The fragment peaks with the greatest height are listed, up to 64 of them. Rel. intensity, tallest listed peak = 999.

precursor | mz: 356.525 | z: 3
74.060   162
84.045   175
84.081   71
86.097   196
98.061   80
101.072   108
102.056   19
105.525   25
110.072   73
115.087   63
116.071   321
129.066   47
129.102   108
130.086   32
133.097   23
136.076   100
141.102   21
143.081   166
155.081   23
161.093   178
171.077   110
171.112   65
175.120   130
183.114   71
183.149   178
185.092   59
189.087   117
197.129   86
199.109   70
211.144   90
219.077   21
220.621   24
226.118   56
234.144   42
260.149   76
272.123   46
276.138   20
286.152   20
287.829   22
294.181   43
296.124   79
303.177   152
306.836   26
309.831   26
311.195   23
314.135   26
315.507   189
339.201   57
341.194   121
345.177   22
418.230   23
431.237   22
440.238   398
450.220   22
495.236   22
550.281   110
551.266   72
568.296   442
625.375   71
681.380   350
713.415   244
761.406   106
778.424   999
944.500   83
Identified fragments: y1 +R 175.120, y2 +Q 303.177, y3 +H 440.238, y3^2+ 220.621, y4 +Q 568.296, y5 +L 681.380, y5^2+ 341.194, y6 +P 778.424, y6^3+ 260.149, b2 +ST 189.087, y2-NH3 286.152, y4-H2O 550.281, y4-NH3 551.266, y4-NH3^2+ 276.138, y6-NH3 761.406, y7-H2O^2+ 431.237, b2-H2O 171.077, b3-H2O 272.123, a2 161.093, TP-CO internal 171.112, PL-CO internal 183.149, TP internal 199.109, PL internal 211.144, PLQ internal 339.201, T immonium 74.060, Q-NH3 immonium 84.045, L/I immonium 86.097, Q immonium 101.072, H immonium 110.072
Rank 1: STTPLQHQR
Confidence in the match: 0.99
Could also be: none in contention
Modified residues: none | Formula: C44H74N16O15 | Share of listed intensity explained: 66% | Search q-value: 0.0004 | Protein: Mis18-binding protein 1 (MIS18BP1, Q6P0N0) | Protein's organism: Homo sapiens | Order taken from the database: S1-T2

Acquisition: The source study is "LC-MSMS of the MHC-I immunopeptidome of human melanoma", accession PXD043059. The analysed material came from Homo sapiens. Peptides analyzed as is, no protease digest. The mass spectrometer was orbitrap.